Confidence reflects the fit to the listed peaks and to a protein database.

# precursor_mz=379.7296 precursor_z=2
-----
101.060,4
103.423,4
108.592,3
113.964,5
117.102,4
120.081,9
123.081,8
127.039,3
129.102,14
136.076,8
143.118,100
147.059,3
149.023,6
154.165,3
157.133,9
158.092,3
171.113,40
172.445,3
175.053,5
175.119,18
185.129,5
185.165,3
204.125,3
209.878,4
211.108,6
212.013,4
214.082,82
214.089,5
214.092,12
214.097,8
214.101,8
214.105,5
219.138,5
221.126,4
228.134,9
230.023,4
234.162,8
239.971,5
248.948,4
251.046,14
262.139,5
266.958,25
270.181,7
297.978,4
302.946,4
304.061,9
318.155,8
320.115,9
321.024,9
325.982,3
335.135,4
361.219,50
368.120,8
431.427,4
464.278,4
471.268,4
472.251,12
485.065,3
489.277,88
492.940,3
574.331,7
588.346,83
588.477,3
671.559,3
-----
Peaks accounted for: 143.118: a2, 489.277: y4, 588.346: y5, 361.219: y3, 171.113: b2, 175.119: y1, 472.251: y4-NH3, 228.134: internal VQ, 270.181: b3, 471.268: y4-H2O, 158.092: y1-NH3
Proposed sequence: GLVQSVR, more likely than not, 80%; or another sequence or form, less likely, 20%

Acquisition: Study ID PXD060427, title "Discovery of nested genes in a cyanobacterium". Origin (species): Synechocystis sp. PCC 6803. Recorded for this sample: strain: PCC 6803 wild type; material: cells; genotype: wild type carrying rhamnose-inducible FLAG-tagged protein plasmid; medium: CD medium, high-density cultivation; time: 24 h after rhamnose induction; extract: anti-FLAG co-immunoprecipitation eluate. Proteins were proteolysed with trypsin. The spectra were recorded on Q Exactive HF. Processing: isotope clusters collapsed and converted to charge 1; other peaks left as measured.